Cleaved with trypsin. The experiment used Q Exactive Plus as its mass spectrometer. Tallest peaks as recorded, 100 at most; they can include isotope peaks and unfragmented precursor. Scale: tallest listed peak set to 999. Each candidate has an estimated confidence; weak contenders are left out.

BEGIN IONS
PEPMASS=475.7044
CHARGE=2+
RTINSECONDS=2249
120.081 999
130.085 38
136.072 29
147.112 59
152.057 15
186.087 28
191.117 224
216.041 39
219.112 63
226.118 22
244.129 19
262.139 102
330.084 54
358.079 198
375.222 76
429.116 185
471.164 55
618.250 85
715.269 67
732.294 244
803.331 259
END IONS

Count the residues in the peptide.
A total of 7 residues.

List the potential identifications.
FANY(ph)IDK, almost certain

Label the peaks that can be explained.
120.081 immonium F
130.085 y(1)-NH3
147.112 y(1)
186.087 internal-AN
191.117 a(2)
216.041 immonium Y(ph)
219.112 b(2)
244.129 y(2)-H2O
262.139 y(2)
330.084 internal-NY(ph)-CO
358.079 internal-NY(ph)
375.222 y(3)
429.116 internal-ANY(ph)
471.164 internal-NY(ph)I
618.250 y(4)
715.269 y(5)-NH3
732.294 y(5)
803.331 y(6)